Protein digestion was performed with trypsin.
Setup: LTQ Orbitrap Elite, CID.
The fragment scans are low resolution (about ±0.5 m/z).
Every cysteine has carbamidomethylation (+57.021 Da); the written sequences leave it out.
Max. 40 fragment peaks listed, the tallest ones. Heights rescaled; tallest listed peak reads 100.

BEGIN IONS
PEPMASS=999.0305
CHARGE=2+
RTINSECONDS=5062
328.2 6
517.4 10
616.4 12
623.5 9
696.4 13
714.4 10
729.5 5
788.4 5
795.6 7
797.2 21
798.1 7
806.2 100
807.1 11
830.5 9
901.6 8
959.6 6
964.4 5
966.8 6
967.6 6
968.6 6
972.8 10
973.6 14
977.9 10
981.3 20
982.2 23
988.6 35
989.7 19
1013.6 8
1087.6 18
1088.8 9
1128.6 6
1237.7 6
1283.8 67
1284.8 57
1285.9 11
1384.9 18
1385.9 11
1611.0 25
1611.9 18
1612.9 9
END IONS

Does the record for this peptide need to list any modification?
None.

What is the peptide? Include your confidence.
EEGAPETPVVSATIVGTLAR
Assignment confidence: very high

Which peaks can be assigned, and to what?
517.4 y5+; 616.4 y6+; 696.4 b7-H2O+; 714.4 b7+; 729.5 y7+; 797.2 y16-H2O++; 806.2 y16++; 830.5 y8+; 901.6 y9+; 988.6 y10+; 989.7 y10+ 13C; 1087.6 y11+; 1088.8 y11+ 13C; 1283.8 y13+; 1284.8 y13+ 13C; 1384.9 y14+; 1385.9 y14+ 13C; 1611.0 y16+; 1611.9 y16+ 13C

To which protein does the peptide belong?
Plectin (Plec, P30427), residues 152 to 171.

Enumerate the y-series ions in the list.
y5, y6, y7, y8, y9, y10, y11, y13, y14 and y16.

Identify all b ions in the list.
b7.